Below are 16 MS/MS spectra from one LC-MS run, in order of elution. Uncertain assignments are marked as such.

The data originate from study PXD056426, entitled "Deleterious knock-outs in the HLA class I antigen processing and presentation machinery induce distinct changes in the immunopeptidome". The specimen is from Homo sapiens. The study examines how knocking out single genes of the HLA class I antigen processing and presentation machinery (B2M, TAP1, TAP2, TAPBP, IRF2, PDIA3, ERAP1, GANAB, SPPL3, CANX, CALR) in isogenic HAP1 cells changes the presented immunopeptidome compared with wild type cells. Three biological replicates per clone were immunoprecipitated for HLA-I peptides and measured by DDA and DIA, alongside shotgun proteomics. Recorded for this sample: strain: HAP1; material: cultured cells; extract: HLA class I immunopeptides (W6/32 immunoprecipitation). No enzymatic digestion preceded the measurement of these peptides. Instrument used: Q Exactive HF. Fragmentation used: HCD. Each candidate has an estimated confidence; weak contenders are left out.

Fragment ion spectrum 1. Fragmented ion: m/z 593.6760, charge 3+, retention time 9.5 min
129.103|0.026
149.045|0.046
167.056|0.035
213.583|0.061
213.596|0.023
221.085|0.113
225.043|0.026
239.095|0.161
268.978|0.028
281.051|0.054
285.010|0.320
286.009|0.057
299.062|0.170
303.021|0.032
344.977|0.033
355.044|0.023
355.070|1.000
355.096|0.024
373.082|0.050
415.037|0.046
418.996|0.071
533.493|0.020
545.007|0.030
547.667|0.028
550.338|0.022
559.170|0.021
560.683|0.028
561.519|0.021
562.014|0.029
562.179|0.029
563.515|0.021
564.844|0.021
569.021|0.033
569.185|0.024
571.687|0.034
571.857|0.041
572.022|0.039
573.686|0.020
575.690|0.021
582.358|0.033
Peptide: no reliable match
Measured neutral mass: 1778.006 Da

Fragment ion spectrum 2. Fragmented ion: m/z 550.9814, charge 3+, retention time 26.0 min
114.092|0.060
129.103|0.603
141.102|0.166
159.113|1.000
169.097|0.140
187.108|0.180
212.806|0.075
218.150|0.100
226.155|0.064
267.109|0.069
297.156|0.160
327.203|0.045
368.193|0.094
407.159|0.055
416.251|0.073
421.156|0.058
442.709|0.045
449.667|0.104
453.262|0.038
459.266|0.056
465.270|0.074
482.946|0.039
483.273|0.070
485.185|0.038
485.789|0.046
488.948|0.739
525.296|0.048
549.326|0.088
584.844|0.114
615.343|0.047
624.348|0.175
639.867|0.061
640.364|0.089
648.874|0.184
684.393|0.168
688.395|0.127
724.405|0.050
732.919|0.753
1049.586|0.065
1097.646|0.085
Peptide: SVPAQAPKRTQAPTKA (confidence 0.99)
Error: +0.6 ppm | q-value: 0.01 | Source protein: Large ribosomal subunit protein eL29 (RPL29, P47914) | Organism: Homo sapiens | Measured neutral mass: 1649.922 Da
What each peak is: y2 +KA 218.15 | y4 +PT 416.25 | y6 +QA 615.34 | y10 1097.65 | y10^2 549.33 | y11^2 +A 584.84 | y12^2 +Q 648.87 | y13^2 +A 684.39 | y14^2 +P 732.92 | y14^3 488.95 | b2 +SV 187.11 | y12-18^2 639.87 | y12-17^2 640.36 | y14-17^2 724.41 | b2-18 169.10 | b9-18^2 459.27 | a2 159.11 | internal PK 226.16 | internal PAQ 297.16 | internal PTK 327.20 | internal PAQA 368.19

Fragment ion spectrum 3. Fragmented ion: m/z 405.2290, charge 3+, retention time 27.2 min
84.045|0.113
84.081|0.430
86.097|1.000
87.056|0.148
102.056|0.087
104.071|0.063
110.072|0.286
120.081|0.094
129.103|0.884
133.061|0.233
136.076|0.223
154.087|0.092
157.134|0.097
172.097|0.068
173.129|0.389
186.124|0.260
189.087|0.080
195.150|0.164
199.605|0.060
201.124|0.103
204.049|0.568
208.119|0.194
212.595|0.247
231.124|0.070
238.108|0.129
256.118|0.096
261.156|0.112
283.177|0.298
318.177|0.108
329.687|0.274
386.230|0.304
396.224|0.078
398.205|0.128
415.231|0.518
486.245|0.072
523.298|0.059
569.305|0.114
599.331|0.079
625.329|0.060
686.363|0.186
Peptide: SLKHGYIPGKN (confidence 0.99)
Error: +3.0 ppm | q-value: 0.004 | Source protein: Coronin-1C (CORO1C, Q9ULV4) | Organism: Homo sapiens | Measured neutral mass: 1212.665 Da
What each peak is: y1 +N 133.06 | y2 +K 261.16 | y3 +G 318.18 | y4 +P 415.23 | y4^2 208.12 | b2 +SL 201.12 | b5 +KHG 523.30 | b6 +Y 686.36 | y4-17 398.21 | y4-17^2 199.61 | a2 173.13 | internal GK 186.12 | internal PGK 283.18 | internal KHGY 486.25 | immonium K-17 84.08 | immonium L/I 86.10 | immonium N 87.06 | immonium H 110.07 | immonium Y 136.08

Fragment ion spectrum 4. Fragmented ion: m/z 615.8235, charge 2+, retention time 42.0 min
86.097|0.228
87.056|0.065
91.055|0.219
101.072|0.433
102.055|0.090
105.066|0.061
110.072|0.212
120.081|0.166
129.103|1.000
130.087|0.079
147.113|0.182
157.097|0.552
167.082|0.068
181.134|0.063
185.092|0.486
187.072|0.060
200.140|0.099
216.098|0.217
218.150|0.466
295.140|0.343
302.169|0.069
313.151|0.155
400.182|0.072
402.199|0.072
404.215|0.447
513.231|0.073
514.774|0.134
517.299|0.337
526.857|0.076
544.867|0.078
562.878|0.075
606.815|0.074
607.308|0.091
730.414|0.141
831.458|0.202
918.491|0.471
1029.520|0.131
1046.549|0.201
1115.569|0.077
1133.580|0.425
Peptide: PSQSTNVLGEAK (confidence 0.99)
Error: +5.9 ppm | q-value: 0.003 | Source protein: Immunoglobulin G-binding protein A (spa, P38507) | Organism: Staphylococcus aureus | Measured neutral mass: 1229.632 Da
What each peak is: y1 +K 147.11 | y2 +A 218.15 | y4 +GE 404.22 | y5 +L 517.30 | y7 +NV 730.41 | y8 +T 831.46 | y9 +S 918.49 | y10 +Q 1046.55 | y11 +S 1133.58 | b2 +PS 185.09 | b3 +Q 313.15 | b4 +S 400.18 | y1-18 129.10 | y1-17 130.09 | y2-18 200.14 | y10-17 1029.52 | y10-18^2 514.77 | y11-18 1115.57 | b2-18 167.08 | b3-18 295.14 | a2 157.10 | p-18^2 606.82 | p-17^2 607.31 | internal GE 187.07 | internal SQ 216.10 | internal STNV 402.20 | immonium L/I 86.10 | immonium N 87.06 | immonium Q 101.07 | immonium E 102.06

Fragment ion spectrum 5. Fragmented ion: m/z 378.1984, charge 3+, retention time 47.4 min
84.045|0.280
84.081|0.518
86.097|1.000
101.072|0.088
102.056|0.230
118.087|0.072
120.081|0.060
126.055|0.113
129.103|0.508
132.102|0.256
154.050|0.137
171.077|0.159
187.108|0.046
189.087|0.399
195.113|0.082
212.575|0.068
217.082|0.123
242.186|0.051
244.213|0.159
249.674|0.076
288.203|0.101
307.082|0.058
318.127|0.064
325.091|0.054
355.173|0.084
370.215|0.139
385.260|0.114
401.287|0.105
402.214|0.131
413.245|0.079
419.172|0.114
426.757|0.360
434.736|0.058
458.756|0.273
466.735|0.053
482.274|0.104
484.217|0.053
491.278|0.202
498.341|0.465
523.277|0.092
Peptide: unassigned
Measured neutral mass: 1131.573 Da

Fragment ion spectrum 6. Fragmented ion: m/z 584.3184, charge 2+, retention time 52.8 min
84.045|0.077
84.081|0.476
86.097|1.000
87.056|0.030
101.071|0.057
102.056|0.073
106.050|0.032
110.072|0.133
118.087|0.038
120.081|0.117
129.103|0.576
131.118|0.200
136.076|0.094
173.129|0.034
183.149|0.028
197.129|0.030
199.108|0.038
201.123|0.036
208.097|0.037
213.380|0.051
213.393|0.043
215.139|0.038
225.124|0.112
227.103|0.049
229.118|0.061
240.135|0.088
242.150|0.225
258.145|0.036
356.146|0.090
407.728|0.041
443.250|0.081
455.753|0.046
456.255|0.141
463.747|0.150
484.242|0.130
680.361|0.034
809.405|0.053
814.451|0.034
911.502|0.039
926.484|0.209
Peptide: IQPEEKPVEV (confidence 0.65) / something unlisted (confidence 0.35)
Measured neutral mass: 1166.622 Da
What each peak is: y1 +V 118.09 | y4 +PVE 443.25 | y8 926.48 | y8^2 463.75 | b2 +IQ 242.15 | y2-18 229.12 | b2-17 225.12 | internal PEE 356.15 | internal PEEK 484.24 | internal PEEKPV 680.36 | immonium E-18 84.05 | immonium K-17 84.08 | immonium L/I 86.10 | immonium Q 101.07 | immonium E 102.06

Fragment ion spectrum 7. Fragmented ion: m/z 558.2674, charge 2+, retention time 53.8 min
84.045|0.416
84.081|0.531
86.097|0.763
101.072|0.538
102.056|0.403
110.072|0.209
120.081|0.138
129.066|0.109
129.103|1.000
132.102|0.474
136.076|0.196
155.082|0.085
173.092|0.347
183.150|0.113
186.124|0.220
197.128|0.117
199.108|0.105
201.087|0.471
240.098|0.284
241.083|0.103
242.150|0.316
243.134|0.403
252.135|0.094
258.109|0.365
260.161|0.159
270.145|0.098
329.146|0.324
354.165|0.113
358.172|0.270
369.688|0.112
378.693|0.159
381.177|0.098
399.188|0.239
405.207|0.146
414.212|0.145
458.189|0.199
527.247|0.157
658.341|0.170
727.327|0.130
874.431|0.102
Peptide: AEQEPTAEQL (confidence 0.98)
Error: +5.4 ppm | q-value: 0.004 | Source protein: Rho GDP-dissociation inhibitor 1 (ARHGDIA, P52565) | Organism: Homo sapiens | Measured neutral mass: 1114.520 Da
What each peak is: y1 +L 132.10 | y2 +Q 260.16 | y6 658.34 | b2 +AE 201.09 | b3 +Q 329.15 | b4 +E 458.19 | b7 +PTA 727.33 | y2-18 242.15 | y2-17 243.13 | a2 173.09 | internal PTA-18 252.14 | internal PTA 270.15 | internal EPTA 399.19 | internal PTAEQ 527.25 | immonium E-18 84.05 | immonium L/I 86.10 | immonium Q 101.07 | immonium E 102.06

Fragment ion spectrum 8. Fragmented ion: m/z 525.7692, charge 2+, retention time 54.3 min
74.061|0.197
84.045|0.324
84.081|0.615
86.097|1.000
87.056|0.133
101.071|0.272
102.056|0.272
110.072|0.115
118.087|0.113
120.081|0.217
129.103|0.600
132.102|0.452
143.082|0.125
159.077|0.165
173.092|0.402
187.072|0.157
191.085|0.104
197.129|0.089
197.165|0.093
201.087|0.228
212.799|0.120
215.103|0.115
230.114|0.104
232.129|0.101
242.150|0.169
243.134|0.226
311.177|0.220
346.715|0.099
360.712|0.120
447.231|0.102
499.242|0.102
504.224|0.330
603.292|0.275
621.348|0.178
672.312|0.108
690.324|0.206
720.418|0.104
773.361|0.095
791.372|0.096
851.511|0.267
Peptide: RSMEVSTQL (confidence 0.95)
Error: +6.0 ppm | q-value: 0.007 | Source protein: Structural maintenance of chromosomes protein 3 (SMC3, Q9UQE7) | Organism: Homo sapiens | Measured neutral mass: 1049.524 Da
What each peak is: y1 +L 132.10 | b4 504.22 | b5 +V 603.29 | b6 +S 690.32 | b7 +T 791.37 | y2-18 242.15 | y2-17 243.13 | b6-18 672.31 | b7-18 773.36 | immonium T 74.06 | immonium E-18 84.05 | immonium L/I 86.10 | immonium Q 101.07 | immonium E 102.06

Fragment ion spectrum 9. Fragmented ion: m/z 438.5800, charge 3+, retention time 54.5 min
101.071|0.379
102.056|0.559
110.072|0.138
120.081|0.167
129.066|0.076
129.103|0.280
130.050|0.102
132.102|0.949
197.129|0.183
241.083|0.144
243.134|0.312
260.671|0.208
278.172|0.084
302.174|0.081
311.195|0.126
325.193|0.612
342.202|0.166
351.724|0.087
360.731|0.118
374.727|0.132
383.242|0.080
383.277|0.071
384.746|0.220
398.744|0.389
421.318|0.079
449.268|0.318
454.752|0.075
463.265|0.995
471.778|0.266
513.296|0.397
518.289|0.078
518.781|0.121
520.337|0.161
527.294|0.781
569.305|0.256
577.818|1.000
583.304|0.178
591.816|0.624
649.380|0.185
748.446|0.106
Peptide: REIRQLEQEL (confidence 0.98)
Error: +6.3 ppm | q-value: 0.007 | Source protein: Microspherule protein 1 (MCRS1, Q96EZ8) | Organism: Homo sapiens | Measured neutral mass: 1312.718 Da
What each peak is: y1 +L 132.10 | b4^2 278.17 | b5^2 +Q 342.20 | b6^2 +L 398.74 | b7^2 +E 463.27 | b8^2 +Q 527.29 | b9^2 +E 591.82 | y2-18 243.13 | b7-17^2 454.75 | b8-18^2 518.29 | b8-17^2 518.78 | b9-17^2 583.30 | immonium Q 101.07 | immonium E 102.06

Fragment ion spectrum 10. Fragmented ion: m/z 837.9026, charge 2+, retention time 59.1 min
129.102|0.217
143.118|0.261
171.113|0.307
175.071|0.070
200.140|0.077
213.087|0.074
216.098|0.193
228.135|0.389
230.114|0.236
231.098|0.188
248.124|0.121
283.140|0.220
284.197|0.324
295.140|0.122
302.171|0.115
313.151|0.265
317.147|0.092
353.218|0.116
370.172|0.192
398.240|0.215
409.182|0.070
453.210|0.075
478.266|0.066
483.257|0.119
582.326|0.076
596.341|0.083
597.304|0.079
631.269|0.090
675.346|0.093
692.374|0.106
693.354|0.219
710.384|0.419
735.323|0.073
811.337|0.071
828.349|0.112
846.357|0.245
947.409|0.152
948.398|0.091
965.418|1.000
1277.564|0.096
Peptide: GILNPSQPGQSSSSSQT (confidence 0.90)
Error: +3.0 ppm | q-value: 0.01 | Source protein: Corneodesmosin (CDSN, Q15517) | Organism: Homo sapiens | Measured neutral mass: 1673.791 Da
What each peak is: y2 +QT 248.12 | y8 811.34 | y10 +PG 965.42 | y13 +PSQ 1277.56 | b2 +GI 171.11 | b3 +L 284.20 | b4 +N 398.24 | b6 +PS 582.33 | b7 +Q 710.38 | y2-18 230.11 | y2-17 231.10 | y3-18 317.15 | y10-18 947.41 | y10-17 948.40 | b5-17 478.27 | b7-18 692.37 | b7-17 693.35 | a2 143.12 | internal SS 175.07 | internal LN-28 200.14 | internal SQ 216.10 | internal LN 228.14 | internal QPG 283.14 | internal PSQ-18 295.14 | internal PSQ 313.15 | internal SQPG 370.17

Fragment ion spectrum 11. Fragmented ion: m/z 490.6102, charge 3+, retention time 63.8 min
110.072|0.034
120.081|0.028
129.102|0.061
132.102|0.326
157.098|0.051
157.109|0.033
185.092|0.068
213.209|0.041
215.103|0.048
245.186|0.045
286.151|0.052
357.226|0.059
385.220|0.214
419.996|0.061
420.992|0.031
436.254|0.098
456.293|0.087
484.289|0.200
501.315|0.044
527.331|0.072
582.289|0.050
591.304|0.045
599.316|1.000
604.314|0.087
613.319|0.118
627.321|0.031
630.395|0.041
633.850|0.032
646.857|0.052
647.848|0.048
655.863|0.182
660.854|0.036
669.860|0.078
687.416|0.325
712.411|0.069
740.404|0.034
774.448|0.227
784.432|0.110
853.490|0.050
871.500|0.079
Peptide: VERAQRLDQELL (confidence 0.90)
Error: +6.1 ppm | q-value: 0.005 | Source protein: Methyltransferase-like protein 25B (METTL25B, Q96FB5) | Organism: Homo sapiens | Measured neutral mass: 1468.809 Da
What each peak is: y1 +L 132.10 | y2 +L 245.19 | b3 +VER 385.22 | b10^2 613.32 | b11^2 +L 669.86 | b10-18^2 604.31 | b11-18^2 660.85 | a3 357.23
Another precursor seems to contribute: REVVDPSGGRATLL, charge 3, m/z 490.61; its peaks: b2 286.15 | b4 484.29 | b5 599.32 | y6 630.40 | y7 687.42 | y8 774.45 | y9 871.50

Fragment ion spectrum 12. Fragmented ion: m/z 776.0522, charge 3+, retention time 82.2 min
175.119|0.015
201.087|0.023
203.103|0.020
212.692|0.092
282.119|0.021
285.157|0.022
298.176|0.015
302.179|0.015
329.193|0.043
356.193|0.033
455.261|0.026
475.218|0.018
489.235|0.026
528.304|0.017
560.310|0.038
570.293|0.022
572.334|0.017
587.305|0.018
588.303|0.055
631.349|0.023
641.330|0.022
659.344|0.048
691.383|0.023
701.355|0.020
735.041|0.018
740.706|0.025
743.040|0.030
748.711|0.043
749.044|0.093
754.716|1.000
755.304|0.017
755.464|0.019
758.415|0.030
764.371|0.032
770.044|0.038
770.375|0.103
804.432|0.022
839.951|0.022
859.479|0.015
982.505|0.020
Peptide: no reliable match
Measured neutral mass: 2325.135 Da

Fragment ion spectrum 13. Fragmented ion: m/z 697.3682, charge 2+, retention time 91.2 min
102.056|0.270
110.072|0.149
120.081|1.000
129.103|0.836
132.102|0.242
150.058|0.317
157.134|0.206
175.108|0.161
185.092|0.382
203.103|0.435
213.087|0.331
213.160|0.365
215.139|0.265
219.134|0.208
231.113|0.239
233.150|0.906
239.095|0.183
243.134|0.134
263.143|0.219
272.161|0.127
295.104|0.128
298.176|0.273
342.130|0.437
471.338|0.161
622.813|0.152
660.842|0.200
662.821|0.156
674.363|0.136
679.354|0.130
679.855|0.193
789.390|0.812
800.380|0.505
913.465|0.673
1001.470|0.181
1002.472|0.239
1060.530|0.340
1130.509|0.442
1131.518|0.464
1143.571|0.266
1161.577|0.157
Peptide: KGTPSEAEIFTTL (confidence 0.90)
Error: +5.9 ppm | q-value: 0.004 | Source protein: Fibronectin type-III domain-containing protein 3A (FNDC3A, Q9Y2H6) | Organism: Homo sapiens | Measured neutral mass: 1392.722 Da
What each peak is: y1 +L 132.10 | y2 +T 233.15 | b8 800.38 | b9 +I 913.47 | b10 +F 1060.53 | b11 +T 1161.58 | y2-18 215.14 | b11-18 1143.57 | b12-18^2 622.81 | immonium E 102.06 | immonium F 120.08
Another precursor seems to contribute: REFGIADPDEIM, charge 2, m/z 696.83; its peaks: y1 150.06 | y2 263.14 | b6 674.36 | b7 789.39 | b9 1001.47 | b10 1130.51

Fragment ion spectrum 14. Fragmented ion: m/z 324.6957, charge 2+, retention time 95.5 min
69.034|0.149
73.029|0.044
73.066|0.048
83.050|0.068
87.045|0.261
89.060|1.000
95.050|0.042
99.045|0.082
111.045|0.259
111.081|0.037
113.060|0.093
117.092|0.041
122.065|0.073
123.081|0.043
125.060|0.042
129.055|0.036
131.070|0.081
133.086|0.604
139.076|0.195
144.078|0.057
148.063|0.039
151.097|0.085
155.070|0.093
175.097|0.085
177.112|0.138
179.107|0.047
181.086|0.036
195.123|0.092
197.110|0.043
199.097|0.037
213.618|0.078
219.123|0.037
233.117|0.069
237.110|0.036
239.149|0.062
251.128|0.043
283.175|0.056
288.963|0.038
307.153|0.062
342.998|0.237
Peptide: not identified
Measured neutral mass: 647.377 Da

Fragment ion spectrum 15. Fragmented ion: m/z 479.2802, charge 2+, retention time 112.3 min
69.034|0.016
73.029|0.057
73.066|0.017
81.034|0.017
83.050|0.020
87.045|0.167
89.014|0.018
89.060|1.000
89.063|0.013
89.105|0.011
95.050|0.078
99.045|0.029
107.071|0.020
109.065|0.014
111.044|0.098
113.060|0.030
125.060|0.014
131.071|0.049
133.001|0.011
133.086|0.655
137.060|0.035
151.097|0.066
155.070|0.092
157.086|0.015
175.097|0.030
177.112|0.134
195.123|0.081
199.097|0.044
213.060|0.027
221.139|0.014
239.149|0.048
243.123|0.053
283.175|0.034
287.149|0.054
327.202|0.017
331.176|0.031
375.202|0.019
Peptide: no confident match
Measured neutral mass: 956.546 Da

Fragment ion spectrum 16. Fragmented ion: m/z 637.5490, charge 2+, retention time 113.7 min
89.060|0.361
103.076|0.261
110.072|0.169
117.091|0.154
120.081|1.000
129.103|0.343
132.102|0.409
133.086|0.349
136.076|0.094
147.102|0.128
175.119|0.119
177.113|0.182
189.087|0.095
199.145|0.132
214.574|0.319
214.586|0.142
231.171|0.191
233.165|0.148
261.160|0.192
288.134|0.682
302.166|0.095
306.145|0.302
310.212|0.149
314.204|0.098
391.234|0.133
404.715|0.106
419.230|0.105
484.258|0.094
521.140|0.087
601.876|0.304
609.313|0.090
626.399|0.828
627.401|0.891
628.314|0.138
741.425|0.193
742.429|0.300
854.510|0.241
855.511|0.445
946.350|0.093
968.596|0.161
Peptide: unknown
Measured neutral mass: 1273.083 Da